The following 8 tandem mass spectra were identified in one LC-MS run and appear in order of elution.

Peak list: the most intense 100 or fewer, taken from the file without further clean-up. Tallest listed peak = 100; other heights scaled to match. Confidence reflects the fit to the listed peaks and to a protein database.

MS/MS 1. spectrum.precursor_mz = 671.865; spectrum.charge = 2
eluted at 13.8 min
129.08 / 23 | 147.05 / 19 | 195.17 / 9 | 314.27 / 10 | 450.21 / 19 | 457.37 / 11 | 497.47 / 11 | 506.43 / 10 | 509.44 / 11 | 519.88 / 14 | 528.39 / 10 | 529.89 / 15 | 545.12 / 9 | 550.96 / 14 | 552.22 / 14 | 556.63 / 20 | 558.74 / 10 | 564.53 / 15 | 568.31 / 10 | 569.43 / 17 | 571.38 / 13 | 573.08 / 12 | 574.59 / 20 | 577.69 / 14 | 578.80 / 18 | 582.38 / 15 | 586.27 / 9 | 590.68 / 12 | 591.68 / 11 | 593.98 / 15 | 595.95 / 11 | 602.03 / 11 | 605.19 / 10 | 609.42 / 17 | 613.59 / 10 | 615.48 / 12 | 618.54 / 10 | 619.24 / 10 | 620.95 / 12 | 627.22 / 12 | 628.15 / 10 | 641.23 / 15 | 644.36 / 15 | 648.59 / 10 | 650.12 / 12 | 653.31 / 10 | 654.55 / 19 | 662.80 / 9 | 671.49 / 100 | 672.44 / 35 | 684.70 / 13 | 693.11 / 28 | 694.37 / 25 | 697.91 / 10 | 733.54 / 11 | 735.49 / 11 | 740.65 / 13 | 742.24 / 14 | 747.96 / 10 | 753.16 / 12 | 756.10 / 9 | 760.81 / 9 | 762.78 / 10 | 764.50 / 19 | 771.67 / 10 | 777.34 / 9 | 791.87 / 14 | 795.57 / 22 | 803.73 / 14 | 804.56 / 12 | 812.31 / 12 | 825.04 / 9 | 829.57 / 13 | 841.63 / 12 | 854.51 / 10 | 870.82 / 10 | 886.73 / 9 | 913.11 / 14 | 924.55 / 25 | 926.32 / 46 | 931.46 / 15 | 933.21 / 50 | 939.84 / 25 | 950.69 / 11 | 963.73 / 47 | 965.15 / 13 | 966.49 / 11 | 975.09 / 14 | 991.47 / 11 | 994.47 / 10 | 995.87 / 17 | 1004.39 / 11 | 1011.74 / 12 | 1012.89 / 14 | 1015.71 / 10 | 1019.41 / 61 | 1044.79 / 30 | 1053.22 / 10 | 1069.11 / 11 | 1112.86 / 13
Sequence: GHHHSTIEILAK
Conf.: 0.90
Annotated peaks:
129.08,y1-H2O+
147.05,y1+
195.17,b2+
314.27,b3-H2O+ or y3-NH3+
450.21,b8++
662.80,p-H2O++
994.47,b9-H2O+ or y9-NH3+
1011.74,y9+

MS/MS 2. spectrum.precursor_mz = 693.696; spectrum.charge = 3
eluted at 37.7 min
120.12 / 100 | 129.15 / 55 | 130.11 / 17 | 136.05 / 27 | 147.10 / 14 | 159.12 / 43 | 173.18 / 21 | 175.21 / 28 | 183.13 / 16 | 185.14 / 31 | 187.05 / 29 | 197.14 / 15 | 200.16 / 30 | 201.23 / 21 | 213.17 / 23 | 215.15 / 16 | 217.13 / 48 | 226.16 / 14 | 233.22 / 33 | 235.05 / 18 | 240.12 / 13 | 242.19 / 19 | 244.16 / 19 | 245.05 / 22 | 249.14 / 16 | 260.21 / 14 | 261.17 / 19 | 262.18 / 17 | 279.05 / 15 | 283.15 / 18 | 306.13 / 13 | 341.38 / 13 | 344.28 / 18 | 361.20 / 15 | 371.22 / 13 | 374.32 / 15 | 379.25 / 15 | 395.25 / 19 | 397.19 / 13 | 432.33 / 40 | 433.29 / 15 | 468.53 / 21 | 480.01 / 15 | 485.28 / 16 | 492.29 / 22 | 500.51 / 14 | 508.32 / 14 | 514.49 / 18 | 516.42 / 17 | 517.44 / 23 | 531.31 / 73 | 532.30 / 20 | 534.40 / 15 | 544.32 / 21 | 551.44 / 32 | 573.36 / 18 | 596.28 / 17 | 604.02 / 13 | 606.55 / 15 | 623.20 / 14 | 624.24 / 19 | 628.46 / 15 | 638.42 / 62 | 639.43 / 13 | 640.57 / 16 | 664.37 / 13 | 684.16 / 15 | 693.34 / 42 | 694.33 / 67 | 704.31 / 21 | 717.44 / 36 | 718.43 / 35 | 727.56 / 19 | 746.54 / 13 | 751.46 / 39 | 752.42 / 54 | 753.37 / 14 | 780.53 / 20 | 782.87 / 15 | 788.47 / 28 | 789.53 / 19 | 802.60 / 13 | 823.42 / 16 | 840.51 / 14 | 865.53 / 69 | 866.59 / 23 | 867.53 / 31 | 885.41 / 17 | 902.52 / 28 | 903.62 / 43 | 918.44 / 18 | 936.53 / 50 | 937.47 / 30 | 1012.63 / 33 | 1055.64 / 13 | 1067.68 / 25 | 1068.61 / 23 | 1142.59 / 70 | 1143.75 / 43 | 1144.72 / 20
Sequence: GVTHLDEIAMFNISGPHIK
Conf.: 0.99
Annotated peaks:
120.12,imm. F
129.15,a2+ or y1-H2O+
147.10,y1+
260.21,y2+
379.25,y3-H2O+
395.25,b4+
397.19,y3+
508.32,b5+
534.40,b10++ or y5-NH3+
551.44,y5+
638.42,y6+
639.43,y6+ isotope
664.37,y12++
751.46,y7+
752.42,b7+
753.37,b7+ isotope
865.53,y8+ or b8+
936.53,b9+
937.47,b9+ isotope
1012.63,y9+

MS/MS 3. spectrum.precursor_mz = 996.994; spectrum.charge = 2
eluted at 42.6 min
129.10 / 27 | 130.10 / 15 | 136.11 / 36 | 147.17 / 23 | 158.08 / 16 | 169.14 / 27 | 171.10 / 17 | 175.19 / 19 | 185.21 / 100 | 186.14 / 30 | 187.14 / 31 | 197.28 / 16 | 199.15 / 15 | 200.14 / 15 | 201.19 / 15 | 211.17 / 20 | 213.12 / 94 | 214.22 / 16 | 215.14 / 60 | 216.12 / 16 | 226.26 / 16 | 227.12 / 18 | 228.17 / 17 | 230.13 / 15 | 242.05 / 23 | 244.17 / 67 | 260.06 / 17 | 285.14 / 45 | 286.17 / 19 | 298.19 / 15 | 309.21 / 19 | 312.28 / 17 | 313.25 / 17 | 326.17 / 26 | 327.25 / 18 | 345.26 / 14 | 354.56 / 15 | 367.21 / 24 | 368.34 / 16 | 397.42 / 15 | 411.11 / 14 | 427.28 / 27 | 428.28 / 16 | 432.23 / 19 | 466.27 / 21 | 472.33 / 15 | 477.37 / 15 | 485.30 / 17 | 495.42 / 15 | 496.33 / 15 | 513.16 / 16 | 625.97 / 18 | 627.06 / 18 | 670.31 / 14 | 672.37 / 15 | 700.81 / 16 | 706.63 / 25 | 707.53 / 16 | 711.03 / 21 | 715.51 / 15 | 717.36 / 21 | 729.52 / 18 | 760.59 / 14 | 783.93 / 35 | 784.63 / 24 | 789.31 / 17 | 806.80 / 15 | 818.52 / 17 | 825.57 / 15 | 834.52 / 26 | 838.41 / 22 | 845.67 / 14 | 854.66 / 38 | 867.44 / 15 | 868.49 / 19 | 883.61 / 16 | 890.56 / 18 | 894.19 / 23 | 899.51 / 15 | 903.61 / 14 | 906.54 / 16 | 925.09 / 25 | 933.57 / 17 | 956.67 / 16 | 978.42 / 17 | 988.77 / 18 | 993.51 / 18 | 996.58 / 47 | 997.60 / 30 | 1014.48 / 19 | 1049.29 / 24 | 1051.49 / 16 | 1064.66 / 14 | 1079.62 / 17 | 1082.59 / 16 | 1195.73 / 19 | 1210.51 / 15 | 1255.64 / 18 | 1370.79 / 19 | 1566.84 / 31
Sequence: LVITPVDGSDSYEEMIPK
Conf.: 0.90
Annotated peaks:
129.10,y1-H2O+
136.11,imm. Y
147.17,y1+
185.21,a2+
213.12,b2+
226.26,y2-H2O+
227.12,y2-NH3+
244.17,y2+
298.19,a3+
326.17,b3+
427.28,b4+
496.33,a5+
783.93,y14++
834.52,y15++
1255.64,y11+
1370.79,y12+
1566.84,y14+

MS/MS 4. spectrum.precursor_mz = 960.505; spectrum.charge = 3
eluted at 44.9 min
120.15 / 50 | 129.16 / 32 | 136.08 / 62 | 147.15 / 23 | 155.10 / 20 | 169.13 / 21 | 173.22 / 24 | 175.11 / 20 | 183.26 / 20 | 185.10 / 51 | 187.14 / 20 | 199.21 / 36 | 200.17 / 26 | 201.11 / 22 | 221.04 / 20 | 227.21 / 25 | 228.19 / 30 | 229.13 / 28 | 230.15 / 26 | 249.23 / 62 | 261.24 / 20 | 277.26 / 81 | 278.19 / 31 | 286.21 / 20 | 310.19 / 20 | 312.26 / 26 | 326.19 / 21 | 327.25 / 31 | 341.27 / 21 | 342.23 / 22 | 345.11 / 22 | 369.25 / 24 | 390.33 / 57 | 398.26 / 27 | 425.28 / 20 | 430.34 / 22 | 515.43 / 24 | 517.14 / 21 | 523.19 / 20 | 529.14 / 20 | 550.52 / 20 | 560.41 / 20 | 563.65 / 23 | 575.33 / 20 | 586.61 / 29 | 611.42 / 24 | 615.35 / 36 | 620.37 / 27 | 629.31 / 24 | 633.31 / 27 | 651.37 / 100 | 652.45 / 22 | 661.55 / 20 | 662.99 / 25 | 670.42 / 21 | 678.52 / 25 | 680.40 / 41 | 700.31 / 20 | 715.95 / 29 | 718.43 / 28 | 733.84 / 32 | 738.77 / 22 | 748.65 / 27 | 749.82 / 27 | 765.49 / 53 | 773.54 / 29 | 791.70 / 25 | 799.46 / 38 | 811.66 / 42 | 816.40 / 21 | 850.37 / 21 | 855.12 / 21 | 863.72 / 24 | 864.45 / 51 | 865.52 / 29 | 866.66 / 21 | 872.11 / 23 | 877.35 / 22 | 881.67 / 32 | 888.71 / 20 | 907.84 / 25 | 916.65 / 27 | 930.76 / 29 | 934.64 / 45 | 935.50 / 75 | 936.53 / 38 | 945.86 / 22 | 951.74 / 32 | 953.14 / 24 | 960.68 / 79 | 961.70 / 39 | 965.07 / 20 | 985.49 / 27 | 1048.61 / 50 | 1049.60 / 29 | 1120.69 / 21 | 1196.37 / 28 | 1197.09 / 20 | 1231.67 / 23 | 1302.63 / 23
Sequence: YLIVSTTRPETLLGDTAIAVNPEDYK
Conf.: 0.99
Annotated peaks:
129.16,y1-H2O+
136.08,imm. Y
147.15,y1+
249.23,a2+
277.26,b2+
310.19,y2+
326.19,y5++
390.33,b3+
425.28,y3+
560.41,y10++
651.37,y5+
652.45,y5+ isotope
765.49,y6+
864.45,y7+
865.52,y7+ isotope
916.65,b8-H2O+ or b17++
934.64,b8+
935.50,y8+
936.53,y8+ isotope
1048.61,y9+
1049.60,y9+ isotope
1196.37,y22++

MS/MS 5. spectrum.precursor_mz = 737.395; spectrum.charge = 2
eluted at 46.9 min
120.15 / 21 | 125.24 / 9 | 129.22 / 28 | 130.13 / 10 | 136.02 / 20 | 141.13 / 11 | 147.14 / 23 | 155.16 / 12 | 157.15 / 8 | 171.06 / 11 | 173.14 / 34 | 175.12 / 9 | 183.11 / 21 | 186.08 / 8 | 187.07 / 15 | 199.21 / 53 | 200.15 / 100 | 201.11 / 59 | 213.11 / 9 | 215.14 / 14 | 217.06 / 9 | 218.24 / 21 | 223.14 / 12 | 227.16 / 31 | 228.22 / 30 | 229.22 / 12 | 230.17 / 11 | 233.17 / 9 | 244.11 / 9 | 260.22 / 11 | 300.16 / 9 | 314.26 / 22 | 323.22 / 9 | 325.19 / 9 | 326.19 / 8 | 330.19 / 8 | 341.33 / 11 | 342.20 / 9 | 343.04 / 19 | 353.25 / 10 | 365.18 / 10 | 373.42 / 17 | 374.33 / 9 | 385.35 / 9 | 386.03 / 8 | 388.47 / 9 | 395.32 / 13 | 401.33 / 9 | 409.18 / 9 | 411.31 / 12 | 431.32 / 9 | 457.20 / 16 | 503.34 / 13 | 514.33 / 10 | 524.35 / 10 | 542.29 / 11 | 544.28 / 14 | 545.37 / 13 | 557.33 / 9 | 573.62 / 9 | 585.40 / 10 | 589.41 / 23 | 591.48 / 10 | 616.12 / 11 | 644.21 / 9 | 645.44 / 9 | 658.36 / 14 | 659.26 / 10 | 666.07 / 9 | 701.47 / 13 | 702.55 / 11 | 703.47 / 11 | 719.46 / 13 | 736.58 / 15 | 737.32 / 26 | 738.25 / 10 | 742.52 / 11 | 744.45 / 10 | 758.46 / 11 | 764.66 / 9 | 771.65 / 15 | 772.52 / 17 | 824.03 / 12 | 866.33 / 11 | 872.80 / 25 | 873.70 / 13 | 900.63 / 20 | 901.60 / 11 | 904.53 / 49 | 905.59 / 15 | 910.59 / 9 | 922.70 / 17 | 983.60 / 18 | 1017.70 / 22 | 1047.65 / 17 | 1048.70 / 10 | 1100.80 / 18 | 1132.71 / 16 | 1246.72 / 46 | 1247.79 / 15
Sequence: NINDISDISELLK
Conf.: 0.99
Annotated peaks:
147.14,y1+
200.15,a2+
260.22,y2+
314.26,a3+
325.19,b3-NH3+
342.20,b3+
373.42,y3+
457.20,b4+
589.41,y5+
702.55,y6+
904.53,y8+
905.59,y8+ isotope
1017.70,y9+
1132.71,y10+
1246.72,y11+
1247.79,y11+ isotope

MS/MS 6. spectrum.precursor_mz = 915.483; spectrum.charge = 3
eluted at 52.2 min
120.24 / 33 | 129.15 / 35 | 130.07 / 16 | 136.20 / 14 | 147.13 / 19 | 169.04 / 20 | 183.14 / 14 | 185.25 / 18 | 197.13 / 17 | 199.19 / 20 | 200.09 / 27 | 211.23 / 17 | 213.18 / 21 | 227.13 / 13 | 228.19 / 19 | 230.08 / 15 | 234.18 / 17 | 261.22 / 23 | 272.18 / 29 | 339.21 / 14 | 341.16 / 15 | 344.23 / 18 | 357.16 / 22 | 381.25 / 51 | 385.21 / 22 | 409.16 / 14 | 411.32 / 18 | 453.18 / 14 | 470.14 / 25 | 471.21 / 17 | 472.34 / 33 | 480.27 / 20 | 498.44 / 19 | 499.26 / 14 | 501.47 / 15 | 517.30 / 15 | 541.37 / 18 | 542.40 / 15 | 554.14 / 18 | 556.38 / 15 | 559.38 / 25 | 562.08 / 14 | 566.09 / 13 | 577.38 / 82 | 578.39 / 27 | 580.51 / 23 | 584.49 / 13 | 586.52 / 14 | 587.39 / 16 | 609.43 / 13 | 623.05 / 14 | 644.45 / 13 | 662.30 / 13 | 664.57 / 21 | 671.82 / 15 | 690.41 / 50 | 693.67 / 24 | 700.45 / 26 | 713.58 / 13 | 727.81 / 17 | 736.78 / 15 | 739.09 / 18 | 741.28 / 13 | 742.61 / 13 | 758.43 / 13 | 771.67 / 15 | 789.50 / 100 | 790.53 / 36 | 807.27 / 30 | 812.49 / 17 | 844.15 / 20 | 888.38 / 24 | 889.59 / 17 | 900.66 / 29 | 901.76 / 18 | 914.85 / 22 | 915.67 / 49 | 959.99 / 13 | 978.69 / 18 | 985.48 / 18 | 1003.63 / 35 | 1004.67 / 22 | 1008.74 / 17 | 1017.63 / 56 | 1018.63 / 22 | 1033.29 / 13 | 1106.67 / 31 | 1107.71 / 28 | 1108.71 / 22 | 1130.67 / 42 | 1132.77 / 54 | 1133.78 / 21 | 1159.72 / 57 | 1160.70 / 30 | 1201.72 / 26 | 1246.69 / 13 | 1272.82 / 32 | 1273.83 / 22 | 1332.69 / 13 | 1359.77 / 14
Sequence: KTEIFAPLSGDIINIEDVPDPVFSK
Conf.: 0.99
Annotated peaks:
120.24,imm. F
129.15,y1-H2O+
147.13,y1+
213.18,b2-NH3+
234.18,y2+
381.25,y3+
472.34,b4+
480.27,y4+
559.38,y5-H2O+
577.38,y5+
578.39,y5+ isotope
580.51,b11++
690.41,b6+
693.67,b13++
789.50,y7+
790.53,y7+ isotope
807.27,b15++
900.66,b8+
901.76,b8+ isotope
978.69,b18++
1003.63,y9+
1004.67,y9+ isotope
1132.77,y10+
1133.78,y10+ isotope
1159.72,b11+
1160.70,b11+ isotope
1272.82,b12+
1273.83,b12+ isotope
1359.77,y12+

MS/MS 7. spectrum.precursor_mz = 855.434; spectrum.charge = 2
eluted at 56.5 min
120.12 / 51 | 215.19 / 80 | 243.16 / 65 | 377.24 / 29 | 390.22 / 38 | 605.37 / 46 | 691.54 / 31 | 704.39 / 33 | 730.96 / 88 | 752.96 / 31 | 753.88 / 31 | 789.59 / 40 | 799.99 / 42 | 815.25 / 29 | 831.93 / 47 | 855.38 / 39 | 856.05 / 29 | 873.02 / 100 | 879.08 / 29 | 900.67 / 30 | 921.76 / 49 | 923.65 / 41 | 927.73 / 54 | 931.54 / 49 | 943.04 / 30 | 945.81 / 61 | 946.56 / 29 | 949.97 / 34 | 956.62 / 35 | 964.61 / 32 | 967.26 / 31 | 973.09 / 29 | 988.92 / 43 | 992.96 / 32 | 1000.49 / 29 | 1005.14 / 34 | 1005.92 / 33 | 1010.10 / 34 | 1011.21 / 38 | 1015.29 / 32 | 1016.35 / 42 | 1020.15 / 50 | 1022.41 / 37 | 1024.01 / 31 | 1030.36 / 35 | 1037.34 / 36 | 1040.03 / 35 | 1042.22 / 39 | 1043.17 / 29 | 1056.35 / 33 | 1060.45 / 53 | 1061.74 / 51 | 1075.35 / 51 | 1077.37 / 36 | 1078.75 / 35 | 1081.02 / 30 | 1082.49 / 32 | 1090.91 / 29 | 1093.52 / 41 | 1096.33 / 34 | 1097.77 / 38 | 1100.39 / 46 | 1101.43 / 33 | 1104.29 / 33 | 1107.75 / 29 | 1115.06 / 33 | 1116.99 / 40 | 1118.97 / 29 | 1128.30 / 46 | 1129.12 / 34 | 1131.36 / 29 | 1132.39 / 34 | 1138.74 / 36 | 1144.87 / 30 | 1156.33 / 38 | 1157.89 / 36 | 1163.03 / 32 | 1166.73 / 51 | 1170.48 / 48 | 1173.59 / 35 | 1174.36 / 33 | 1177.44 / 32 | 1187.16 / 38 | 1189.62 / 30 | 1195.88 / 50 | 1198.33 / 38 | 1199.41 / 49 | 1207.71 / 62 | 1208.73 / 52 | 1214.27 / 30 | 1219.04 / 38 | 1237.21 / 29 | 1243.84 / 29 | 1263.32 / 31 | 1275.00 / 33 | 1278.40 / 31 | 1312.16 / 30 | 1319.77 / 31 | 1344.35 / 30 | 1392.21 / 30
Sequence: EIFLFENLVDLDDK
Conf.: 0.90
Annotated peaks:
120.12,imm. F
215.19,a2+
243.16,b2+
377.24,y3+
390.22,b3+
605.37,y5+
704.39,y6+
931.54,y8+
1060.45,y9+
1189.62,y10-H2O+
1207.71,y10+
1208.73,y10+ isotope

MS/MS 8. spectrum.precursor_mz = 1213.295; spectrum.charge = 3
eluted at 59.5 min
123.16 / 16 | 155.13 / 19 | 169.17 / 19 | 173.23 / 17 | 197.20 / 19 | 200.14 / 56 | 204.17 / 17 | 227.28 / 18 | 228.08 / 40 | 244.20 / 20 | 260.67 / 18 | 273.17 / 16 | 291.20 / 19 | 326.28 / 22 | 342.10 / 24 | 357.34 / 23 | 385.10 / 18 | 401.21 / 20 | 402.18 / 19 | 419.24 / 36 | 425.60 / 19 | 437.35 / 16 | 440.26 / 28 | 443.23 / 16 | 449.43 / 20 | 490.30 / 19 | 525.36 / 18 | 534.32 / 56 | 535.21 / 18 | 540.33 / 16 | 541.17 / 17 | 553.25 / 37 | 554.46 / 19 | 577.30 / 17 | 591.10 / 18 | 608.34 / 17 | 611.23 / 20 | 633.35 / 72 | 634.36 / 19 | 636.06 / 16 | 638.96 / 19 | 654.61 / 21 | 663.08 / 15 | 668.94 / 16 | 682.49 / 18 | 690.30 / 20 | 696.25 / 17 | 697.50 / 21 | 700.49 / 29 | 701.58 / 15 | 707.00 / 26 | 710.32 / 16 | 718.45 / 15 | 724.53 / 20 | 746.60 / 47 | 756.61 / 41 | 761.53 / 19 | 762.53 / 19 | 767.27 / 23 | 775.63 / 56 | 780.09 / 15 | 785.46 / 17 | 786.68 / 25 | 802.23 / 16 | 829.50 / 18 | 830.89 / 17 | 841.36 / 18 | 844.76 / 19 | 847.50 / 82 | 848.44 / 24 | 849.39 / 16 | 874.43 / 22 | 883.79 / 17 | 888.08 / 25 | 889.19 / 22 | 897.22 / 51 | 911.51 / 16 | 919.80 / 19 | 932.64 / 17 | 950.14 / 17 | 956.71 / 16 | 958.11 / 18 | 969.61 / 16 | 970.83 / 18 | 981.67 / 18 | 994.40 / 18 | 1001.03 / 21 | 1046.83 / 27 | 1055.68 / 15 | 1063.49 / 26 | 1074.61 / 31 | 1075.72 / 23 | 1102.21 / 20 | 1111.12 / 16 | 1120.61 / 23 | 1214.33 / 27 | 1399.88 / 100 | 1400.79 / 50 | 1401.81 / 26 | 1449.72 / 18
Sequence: NLNTGQINAIM[Oxidation]HLISSSISDLPVENITIVDQSGK
Conf.: 0.98
Annotated peaks:
200.14,a2+
204.17,y2+
228.08,b2+
273.17,y3-H2O+
291.20,y3+
401.21,y4-H2O+
419.24,y4+
443.23,b4+
534.32,y5+
535.21,y5+ isotope
633.35,y6+
634.36,y6+ isotope
700.49,y13++
746.60,y7+
775.63,b14++
829.50,y8-H2O+
847.50,y8+
848.44,y8+ isotope
897.22,b17-H2O++
958.11,y18++
1063.49,b20++
1074.61,y10+
1075.72,y10+ isotope
1111.12,b21-H2O++
1399.88,y13+
1400.79,y13+ isotope

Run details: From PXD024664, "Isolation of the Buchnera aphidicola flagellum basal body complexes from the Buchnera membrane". Organism(s): Buchnera aphidicola str. APS (Acyrthosiphon pisum). Recorded for this sample: strain: APS (symbiont of Acyrthosiphon pisum); material: Buchnera cells isolated from pea aphids; host: Acyrthosiphon pisum line LSR1, 4th instar. Proteins were subjected to digestion with trypsin. Analysis was carried out on Orbitrap Fusion. The fragment scans are low resolution (about ±0.5 m/z).